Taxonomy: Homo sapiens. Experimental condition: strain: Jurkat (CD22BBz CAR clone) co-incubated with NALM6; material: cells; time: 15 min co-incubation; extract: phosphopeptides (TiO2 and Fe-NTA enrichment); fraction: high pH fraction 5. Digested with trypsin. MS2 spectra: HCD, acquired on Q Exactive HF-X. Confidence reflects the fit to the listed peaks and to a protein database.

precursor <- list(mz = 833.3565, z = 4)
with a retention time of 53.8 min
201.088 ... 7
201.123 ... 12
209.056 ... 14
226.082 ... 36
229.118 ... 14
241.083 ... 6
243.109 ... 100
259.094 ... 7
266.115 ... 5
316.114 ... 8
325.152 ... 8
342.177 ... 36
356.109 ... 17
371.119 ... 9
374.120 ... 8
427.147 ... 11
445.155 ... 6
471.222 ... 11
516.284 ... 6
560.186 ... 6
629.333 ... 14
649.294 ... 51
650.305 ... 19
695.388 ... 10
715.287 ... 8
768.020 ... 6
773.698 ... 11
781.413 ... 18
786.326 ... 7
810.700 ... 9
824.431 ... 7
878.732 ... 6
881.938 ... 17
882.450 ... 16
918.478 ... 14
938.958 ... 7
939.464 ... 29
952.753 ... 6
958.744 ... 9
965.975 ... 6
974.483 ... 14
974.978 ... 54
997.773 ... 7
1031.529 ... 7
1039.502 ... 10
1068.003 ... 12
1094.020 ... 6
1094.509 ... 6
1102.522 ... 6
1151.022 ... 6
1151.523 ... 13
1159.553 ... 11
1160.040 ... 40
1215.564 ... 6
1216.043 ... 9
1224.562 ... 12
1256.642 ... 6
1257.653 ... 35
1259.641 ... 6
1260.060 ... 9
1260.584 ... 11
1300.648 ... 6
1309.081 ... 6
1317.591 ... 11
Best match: NQVEEDAEDSGEADDEEKPEIHKPGQNSFS (prob. 60%)
Neutral mass: 3329.397 Da
Assigned peaks: y21^2 1151.02 | b2 243.11 | b3 342.18 | b4 471.22 | b6 715.29 | b7 786.33 | b27^3 997.77 | b2-NH3 226.08 | b3-NH3 325.15 | internal-EDA 316.11 | internal-EED-H2O 356.11 | internal-EED 374.12 | internal-EEDA 445.16 | y21^2 M+1 1151.52